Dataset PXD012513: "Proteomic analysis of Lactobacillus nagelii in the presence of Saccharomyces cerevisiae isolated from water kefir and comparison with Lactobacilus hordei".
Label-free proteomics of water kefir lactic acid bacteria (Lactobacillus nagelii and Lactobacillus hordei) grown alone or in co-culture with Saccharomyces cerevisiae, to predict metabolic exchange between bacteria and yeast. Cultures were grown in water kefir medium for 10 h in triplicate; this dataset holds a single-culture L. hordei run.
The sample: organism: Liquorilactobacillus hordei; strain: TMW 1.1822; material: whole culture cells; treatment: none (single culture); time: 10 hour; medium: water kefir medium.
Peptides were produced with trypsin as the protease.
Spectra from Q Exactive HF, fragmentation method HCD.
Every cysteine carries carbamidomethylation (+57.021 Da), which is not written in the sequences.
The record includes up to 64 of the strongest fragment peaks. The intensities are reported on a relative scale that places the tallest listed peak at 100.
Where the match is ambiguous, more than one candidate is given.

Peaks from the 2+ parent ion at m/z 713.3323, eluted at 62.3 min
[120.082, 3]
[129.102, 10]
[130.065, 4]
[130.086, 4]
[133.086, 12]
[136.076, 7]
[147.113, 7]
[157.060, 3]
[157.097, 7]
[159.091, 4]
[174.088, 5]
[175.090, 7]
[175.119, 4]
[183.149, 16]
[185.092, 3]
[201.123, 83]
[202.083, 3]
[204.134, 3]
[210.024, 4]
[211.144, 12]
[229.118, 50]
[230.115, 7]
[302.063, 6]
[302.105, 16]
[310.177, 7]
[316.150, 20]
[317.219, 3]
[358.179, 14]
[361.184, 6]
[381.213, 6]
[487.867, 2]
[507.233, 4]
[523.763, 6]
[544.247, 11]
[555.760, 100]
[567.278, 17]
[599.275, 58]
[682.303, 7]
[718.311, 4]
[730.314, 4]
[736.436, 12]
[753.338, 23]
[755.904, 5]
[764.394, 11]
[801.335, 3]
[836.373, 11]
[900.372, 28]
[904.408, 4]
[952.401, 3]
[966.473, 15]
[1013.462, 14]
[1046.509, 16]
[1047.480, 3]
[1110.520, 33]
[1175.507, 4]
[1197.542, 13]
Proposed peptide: DISPLM(ox)ADGEAYK
P(correct): 99%
Calculated mass: 1424.6493 Da
Explained intensity: 79%
Bonds covered: 10 of 12
Source protein: Adenine phosphoribosyltransferase (apt, A0A3Q8CCK5)
Neutral mass: 1424.650 Da
Interpreted peaks:
- y1, 147.113
- y2, 310.177
- y3, 381.213
- y5, 567.278
- y6, 682.303
- y7, 753.338
- y8, 900.372
- y9, 1013.462
- y9(2+), 507.233
- y10, 1110.520
- y10(2+), 555.760
- y11, 1197.542
- y11(2+), 599.275
- b2, 229.118
- b3, 316.150
- y1-H2O, 129.102
- y1-NH3, 130.086
- y8-CH4SO, 836.373
- y10-CH4SO, 1046.509
- y10-CH4SO(2+), 523.763
- a2, 201.123
- SP-CO internal, 157.097
- PL-CO internal, 183.149
- SP internal, 185.092
- PL internal, 211.144
- PLM(ox) internal, 358.179
- PLM(ox)AD internal, 544.247
- Y immonium, 136.076